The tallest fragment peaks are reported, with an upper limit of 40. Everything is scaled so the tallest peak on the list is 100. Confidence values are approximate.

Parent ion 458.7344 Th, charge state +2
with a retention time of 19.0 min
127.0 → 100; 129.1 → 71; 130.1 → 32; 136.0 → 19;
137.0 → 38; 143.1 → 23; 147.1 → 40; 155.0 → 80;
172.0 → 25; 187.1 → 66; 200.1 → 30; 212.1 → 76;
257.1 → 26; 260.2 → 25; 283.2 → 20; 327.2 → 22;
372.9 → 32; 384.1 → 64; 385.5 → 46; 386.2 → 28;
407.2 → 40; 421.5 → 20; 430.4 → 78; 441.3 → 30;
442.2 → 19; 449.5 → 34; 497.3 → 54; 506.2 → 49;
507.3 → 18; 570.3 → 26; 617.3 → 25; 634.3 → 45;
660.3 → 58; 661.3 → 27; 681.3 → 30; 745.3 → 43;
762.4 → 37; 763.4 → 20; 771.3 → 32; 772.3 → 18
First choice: GAQYLGDGK[+8.0142] - 0.99
PTMs: a heavy SILAC label on K9; Formula: C33[13C]6H61N9[15N]2O14; Share of listed intensity explained: 45%; Cleavages seen: 8 of 8; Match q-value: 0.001; Protein: Replication factor C subunit 2 (RFC2, P40348); Precursor neutral mass: 915.454 Da; Residues the ladder does not order: none
Ion assignments:
b2: 129.1
Imm-Y: 136.0
y1-H2O: 137.0
y1: 155.0
y2: 212.1
b3: 257.1
y3: 327.2
y4: 384.1
y8++: 430.4
parent-H2O++: 449.5
y5: 497.3
y6: 660.3
y6 M+1: 661.3
b8: 762.4
b8 M+1: 763.4

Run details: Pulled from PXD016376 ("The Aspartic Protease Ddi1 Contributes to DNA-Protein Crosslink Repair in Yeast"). The sample comes from Saccharomyces cerevisiae. Sample details: material: chromatin fraction. Protein cleavage by trypsin. Which instrument and fragmentation? Orbitrap Fusion and HCD. Fragments were measured at unit resolution, so match them within 0.5 m/z.